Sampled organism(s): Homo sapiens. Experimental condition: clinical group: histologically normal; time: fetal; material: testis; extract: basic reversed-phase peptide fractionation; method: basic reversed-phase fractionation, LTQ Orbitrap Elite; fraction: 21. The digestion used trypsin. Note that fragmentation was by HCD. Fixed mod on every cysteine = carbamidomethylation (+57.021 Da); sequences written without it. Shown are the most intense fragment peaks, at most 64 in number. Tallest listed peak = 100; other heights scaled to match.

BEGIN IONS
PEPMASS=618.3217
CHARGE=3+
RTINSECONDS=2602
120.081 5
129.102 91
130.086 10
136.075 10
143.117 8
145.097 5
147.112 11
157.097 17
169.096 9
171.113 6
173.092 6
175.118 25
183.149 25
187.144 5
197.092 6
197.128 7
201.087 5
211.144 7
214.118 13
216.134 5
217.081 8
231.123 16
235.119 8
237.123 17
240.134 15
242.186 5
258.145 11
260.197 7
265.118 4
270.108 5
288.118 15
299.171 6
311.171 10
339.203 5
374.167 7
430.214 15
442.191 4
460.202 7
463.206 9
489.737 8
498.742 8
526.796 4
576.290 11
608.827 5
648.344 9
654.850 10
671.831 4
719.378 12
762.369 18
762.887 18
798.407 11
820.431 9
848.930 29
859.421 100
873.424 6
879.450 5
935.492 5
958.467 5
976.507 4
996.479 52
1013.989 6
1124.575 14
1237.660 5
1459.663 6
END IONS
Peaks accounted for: y1 = 175.118, y3 = 463.206, y4 = 576.290, y5 = 762.369, y6 = 859.421, y6++ = 430.214, y7 = 996.479, y7++ = 498.742, y8 = 1124.575, y9 = 1237.660, y10++ = 654.850, y11++ = 719.378, y12++ = 762.887, y13++ = 798.407, y14++ = 848.930, b1 = 157.097, b2 = 258.145, b2-H2O = 240.134, b3-H2O = 311.171, a1 = 129.102, internal TA-CO = 145.097, internal TA = 173.092, internal EA = 201.087, internal SE = 217.081, internal HP = 235.119, internal LK = 242.186, internal ASE-H2O = 270.108, internal ASE = 288.118, internal WIC = 460.202
Possible identities:
#1 (carb)-ITASEALKHPWICQR [0.99]
Molecular formula: C81H129N25O23S
Calculated mass: 1851.9414 Da
Mass error: +1.0 ppm
Explained intensity: 67%
Cleavages seen: 13 of 14
Source protein: Calcium/calmodulin-dependent protein kinase type II subunit delta (CAMK2D, Q13557)